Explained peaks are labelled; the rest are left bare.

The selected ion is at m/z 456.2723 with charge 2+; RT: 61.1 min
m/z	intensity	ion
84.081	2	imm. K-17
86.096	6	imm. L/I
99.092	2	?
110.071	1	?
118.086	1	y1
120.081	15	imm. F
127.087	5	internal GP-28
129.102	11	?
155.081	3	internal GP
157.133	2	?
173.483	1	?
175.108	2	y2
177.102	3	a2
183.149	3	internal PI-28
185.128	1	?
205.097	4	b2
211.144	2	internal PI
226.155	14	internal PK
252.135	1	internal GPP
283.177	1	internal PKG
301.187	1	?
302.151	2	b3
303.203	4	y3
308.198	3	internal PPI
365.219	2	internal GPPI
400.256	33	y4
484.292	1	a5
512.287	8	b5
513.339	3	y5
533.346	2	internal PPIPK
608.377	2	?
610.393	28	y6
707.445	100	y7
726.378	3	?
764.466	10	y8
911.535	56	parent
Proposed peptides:
1) FGPPIPKGV (prob. 99%)
Formula: C45H70N10O10; Calculated monoisotopic mass: 910.5276 Da; Precursor error: +2.6 ppm; Residues whose order the peaks leave open: none

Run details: Species sampled: Homo sapiens. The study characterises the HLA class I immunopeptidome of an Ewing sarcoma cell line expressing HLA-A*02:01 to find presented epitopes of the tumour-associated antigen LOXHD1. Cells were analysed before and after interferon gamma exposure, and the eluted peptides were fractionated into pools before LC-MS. Recorded for this sample: run type: fraction series; strain: SK-N-MC expressing HLA-A*02:01; material: cells; health: Ewing sarcoma; treatment: untreated; extract: HLA class I peptides (bb7.2 immunoprecipitation); fraction: 10. No protease was used to prepare these peptides. The mass spectrometer used for acquisition was Orbitrap Fusion.